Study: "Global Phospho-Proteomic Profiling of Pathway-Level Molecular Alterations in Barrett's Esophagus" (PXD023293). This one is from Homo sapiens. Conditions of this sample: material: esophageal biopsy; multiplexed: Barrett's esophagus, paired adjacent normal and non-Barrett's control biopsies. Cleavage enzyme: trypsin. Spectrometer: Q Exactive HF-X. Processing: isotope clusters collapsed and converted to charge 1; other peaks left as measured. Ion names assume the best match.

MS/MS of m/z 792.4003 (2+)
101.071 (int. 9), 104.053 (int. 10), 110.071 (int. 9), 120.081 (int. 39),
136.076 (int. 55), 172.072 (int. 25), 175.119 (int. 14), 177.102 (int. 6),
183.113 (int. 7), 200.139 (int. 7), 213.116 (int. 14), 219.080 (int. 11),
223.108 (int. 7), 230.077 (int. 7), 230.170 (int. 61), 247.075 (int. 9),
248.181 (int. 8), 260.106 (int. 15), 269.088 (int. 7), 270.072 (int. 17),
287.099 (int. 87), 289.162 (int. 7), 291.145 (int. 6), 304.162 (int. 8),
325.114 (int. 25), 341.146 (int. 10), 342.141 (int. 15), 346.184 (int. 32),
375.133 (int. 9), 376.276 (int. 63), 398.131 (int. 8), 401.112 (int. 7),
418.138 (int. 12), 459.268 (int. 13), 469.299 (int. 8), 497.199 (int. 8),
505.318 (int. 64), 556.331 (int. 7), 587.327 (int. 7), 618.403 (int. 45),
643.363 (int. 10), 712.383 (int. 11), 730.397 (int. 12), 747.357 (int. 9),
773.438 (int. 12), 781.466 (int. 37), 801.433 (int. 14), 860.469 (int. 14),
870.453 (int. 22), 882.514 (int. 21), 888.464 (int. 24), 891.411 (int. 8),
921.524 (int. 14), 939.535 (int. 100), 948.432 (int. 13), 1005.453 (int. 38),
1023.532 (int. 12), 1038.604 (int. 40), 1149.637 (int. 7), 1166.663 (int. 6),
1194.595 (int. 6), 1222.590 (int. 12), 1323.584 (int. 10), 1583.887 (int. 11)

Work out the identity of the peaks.
376.276: y_1 +K(+229.16) | 505.318: y_2 +E | 618.403: y_3 +I | 781.466: y_4 +Y | 882.514: y_5 +T | 939.535: y_6 +G | 1038.604: y_7 +V | 1166.663: y_8 +Q | 172.072: b_2 +GN | 287.099: b_3 +D | 418.138: b_4 +M | 921.524: y_6-18 | 1149.637: y_8-17 | 269.088: b_3-18 | 270.072: b_3-17 | 401.112: b_4-17 | 219.080: internal-DM-28 | 230.077: internal-ND | 247.075: internal-DM | 260.106: internal-MQ | 375.133: internal-DMQ | 101.071: Q immonium | 104.053: M immonium | 136.076: Y immonium | 230.170: tag ion

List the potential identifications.
GNDMQVGTYIEK(+229.16)
Posterior probability: 99%

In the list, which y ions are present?
y1, y2, y3, y4, y5, y6, y7 and y8.

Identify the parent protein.
NADH-ubiquinone oxidoreductase 75 kDa subunit, mitochondrial (NDUFS1, P28331), residues 201 to 212.